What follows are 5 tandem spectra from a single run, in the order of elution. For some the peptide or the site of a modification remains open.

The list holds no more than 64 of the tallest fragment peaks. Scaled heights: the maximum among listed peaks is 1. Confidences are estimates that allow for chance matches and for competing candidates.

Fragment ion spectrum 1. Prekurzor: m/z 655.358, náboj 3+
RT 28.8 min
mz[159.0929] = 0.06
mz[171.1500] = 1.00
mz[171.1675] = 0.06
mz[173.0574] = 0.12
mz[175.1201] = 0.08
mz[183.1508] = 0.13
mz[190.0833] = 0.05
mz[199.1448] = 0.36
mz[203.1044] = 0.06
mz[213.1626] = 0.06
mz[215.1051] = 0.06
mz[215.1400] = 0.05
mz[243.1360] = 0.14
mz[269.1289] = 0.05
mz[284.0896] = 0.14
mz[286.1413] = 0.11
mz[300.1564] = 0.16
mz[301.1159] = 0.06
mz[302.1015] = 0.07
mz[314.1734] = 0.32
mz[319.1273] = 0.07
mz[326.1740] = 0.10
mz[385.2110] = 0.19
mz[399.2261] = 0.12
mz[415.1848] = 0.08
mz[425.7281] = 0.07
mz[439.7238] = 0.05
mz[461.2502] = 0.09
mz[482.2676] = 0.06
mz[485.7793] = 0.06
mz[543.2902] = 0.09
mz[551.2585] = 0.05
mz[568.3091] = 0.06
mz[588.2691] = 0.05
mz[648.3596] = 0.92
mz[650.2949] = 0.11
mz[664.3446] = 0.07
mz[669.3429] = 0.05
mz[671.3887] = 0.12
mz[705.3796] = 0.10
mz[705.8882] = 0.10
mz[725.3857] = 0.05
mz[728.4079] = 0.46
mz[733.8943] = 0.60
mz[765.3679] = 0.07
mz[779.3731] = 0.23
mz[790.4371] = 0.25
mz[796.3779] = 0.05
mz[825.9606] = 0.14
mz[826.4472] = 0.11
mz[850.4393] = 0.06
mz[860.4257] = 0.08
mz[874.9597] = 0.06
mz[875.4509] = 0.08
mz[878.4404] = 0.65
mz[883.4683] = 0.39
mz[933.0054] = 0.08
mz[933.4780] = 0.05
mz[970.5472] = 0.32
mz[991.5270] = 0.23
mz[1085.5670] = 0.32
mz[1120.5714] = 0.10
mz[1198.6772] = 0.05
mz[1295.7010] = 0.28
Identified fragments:
  171.1500 a2
  173.0574 internal-DG
  175.1201 y1
  199.1448 b2
  215.1051 internal-VD
  286.1413 internal-VDA
  300.1564 internal-DAL
  314.1734 b3
  326.1740 internal-PID
  385.2110 b4
  399.2261 internal-VDAL
  461.2502 y4
  485.7793 y9++
  543.2902 y10++
  568.3091 internal-PIDGK(cam)
  648.3596 y12++
  671.3887 y6
  705.3796 y13++
  725.3857 y14-NH3++
  728.4079 y7
  733.8943 y14++
  790.4371 y15++
  825.9606 y16++
  874.9597 y17-NH3++
  883.4683 y17++
  933.0054 y18++
  970.5472 y9
  1085.5670 y10
  1198.6772 y11
  1295.7010 y12
What it could be:
  VVDALGNPIDGK(cam)GPINATR | 75%

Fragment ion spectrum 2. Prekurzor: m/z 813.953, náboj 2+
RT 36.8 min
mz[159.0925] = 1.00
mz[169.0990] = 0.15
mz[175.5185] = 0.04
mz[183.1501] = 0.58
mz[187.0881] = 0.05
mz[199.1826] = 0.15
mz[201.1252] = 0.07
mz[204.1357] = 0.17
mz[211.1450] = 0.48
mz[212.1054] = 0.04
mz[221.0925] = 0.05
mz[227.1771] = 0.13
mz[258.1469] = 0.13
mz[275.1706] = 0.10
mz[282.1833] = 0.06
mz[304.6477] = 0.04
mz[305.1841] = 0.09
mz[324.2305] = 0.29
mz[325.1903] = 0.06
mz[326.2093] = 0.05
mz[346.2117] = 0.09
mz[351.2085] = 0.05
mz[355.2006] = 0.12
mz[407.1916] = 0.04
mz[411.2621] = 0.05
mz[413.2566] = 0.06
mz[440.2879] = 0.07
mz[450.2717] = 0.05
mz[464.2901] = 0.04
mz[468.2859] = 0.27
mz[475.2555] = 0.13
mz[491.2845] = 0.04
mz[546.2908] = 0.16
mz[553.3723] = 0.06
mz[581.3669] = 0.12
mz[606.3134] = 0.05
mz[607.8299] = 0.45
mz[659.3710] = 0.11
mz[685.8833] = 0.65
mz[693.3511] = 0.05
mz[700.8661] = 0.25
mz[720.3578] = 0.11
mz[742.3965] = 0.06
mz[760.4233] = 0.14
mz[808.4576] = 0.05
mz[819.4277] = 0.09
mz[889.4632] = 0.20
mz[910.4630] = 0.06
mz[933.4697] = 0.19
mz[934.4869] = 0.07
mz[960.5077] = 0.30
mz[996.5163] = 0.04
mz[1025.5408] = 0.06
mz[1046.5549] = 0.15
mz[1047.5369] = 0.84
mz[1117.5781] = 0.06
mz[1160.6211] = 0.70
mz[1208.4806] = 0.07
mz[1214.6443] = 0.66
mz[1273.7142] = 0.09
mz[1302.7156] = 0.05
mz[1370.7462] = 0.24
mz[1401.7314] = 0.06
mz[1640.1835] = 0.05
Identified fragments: none
What it could be: no peptide assigned

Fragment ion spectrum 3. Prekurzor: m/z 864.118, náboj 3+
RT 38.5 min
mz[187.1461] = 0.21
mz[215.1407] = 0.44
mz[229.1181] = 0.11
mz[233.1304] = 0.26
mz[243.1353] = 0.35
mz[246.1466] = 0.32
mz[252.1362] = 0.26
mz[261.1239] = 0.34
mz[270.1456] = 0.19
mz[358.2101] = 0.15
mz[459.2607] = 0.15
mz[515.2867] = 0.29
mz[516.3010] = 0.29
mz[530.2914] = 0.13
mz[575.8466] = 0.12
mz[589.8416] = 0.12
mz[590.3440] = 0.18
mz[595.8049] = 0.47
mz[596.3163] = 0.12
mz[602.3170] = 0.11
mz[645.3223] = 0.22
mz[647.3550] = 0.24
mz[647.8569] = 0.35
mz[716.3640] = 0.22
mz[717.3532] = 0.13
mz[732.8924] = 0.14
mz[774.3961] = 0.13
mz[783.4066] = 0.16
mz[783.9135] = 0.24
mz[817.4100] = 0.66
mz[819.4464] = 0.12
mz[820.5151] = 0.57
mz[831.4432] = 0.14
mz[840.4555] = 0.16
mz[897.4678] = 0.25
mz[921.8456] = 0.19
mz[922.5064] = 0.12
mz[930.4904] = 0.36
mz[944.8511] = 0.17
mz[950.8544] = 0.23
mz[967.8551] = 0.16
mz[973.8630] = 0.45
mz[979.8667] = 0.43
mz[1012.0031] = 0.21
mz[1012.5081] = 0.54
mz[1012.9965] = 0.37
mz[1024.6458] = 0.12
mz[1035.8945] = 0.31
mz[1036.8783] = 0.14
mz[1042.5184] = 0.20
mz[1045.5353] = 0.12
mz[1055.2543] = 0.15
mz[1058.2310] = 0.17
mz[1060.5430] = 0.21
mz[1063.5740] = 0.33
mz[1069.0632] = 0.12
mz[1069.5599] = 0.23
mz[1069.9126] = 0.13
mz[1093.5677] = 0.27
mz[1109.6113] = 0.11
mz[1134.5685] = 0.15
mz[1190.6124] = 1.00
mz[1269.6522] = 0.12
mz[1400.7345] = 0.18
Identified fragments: none
What it could be: no confident match

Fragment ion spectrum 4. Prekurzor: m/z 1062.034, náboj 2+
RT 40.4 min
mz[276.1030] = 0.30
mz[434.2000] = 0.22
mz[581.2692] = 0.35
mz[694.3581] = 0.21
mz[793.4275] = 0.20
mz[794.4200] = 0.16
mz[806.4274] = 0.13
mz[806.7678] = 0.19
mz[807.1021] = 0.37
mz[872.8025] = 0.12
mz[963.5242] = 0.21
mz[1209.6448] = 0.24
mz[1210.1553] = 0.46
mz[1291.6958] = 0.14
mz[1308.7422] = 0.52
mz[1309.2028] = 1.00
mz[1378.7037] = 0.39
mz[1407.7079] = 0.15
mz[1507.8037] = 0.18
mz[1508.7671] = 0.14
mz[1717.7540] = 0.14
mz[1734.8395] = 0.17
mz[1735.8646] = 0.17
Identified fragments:
  276.1030 b3
  434.2000 y4
  581.2692 y5
  694.3581 y6
  793.4275 y7
  963.5242 y9
  1378.7037 y13
  1734.8395 y16
What it could be:
  GM(ox)ALNLESDNVGIVIFGSDR | 90%
Chemical formula: C90H147N25O32S
Backbone bonds with an ion: 8 of 19
Stretches of unproven order: G1-A3, N5-E7, S8-V11, G12-I13, G17-R20

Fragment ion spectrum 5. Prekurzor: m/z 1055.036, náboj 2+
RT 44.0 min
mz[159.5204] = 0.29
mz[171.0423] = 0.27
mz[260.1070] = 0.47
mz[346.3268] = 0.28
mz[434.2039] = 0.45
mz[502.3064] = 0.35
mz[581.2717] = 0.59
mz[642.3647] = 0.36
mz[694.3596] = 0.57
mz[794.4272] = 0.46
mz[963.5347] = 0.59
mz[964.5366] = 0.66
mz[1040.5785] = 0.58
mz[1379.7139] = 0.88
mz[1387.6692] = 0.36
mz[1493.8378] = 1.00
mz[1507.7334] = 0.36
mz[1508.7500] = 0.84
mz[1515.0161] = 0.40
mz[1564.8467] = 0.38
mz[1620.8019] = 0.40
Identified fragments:
  260.1070 b3
  434.2039 y4
  581.2717 y5
  694.3596 y6
  963.5347 y9
  964.5366 y9 13C
  1507.7334 y14
  1508.7500 b15-H2O
  1620.8019 y15
What it could be:
  GMALNLESDNVGIVIFGSDR with an M+2 precursor | 90%
Chemical formula: C90H147N25O31S
Backbone bonds with an ion: 7 of 19
Stretches of unproven order: G1-A3, L4-N5, E7-V11, G12-V14, G17-R20

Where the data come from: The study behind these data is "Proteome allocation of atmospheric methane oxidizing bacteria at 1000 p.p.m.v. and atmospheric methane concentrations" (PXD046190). The study's record names Methylocystis rosea SV97 and Methylocapsa palsarum. The study asks how atmospheric methane-oxidizing bacteria adjust their proteome to grow on air. Filter cultures of three strains (Methylocapsa gorgona MG08, Methylocystis rosea SV97, Methylocapsa palsarum NE2) were grown on air (~1.9 p.p.m.v. CH4) for seven months or on ~1000 p.p.m.v. CH4 in air for two weeks. Their proteomes were compared by label-free LC-MS/MS. Sample conditions: strain: MG08; material: cells from filter culture. Digestion of the proteins employed trypsin. The fragmentation method was HCD, and the measurements were made on Orbitrap Exploris 480.